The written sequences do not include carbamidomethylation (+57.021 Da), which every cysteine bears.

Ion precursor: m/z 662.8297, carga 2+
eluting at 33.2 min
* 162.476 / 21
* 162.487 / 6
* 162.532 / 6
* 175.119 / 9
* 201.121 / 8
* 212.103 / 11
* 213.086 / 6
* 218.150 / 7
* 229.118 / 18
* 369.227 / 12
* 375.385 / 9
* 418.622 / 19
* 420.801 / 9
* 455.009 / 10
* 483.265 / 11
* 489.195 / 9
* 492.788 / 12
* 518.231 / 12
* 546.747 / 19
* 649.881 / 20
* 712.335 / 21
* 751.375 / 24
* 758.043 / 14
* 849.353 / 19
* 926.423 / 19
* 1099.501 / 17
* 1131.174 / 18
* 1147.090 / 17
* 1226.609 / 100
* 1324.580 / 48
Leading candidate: VEVADVNDNPPR (99%)
Matched intensity: 19%; Bonds covered: 6 of 11; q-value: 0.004; Residues whose order the peaks leave open: V1-E2, V3-A4, D5-V6, N7-D8
Peak annotations: 175.119 (y1), 201.121 (a2), 229.118 (b2), 369.227 (y3), 483.265 (y4), 712.335 (y6), 926.423 (y8)

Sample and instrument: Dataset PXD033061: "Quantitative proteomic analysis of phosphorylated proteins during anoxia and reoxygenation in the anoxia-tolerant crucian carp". This sample is of Carassius carassius origin. Digestion protease: trypsin. Recorded on Q Exactive.